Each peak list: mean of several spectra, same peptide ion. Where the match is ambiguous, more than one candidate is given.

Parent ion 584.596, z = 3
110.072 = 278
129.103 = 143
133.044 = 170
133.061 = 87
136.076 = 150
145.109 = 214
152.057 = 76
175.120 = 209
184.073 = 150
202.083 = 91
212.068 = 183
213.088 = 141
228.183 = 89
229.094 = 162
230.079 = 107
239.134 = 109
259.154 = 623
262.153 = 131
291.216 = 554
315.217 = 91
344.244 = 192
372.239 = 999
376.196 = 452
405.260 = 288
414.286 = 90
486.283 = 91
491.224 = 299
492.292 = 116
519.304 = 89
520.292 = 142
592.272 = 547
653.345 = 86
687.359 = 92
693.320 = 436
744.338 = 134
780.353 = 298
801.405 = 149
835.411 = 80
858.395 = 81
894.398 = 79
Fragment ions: C(cam) immonium (133.044); cleaved tag (145.109); y1 (175.120); internal NS-H2O (184.073); internal NS (202.083); internal PD (213.088); internal NN (229.094); internal DN (230.079); b1 (259.154); y2 (262.153); a2 (344.244); b2 (372.239); y3 (376.196); y4 (491.224); y5 (592.272); y6 (693.320); y7 (780.353); b6 (858.395); y8 (894.398)
ID: [iTRAQ4plex]-NIPDC[Carbamidomethyl]NNSTTDNSR (99%)
Modifications: an iTRAQ 4-plex tag on the N-terminus and carbamidomethylation on C5
Calculated mass: 1750.7662 Da
Matched intensity: 63%
Backbone bonds with an ion: 10 of 13
Order not fixed by the main ion series: P3-N6

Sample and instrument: Derived from Plasmodium falciparum. For these spectra the fragmentation method was HCD.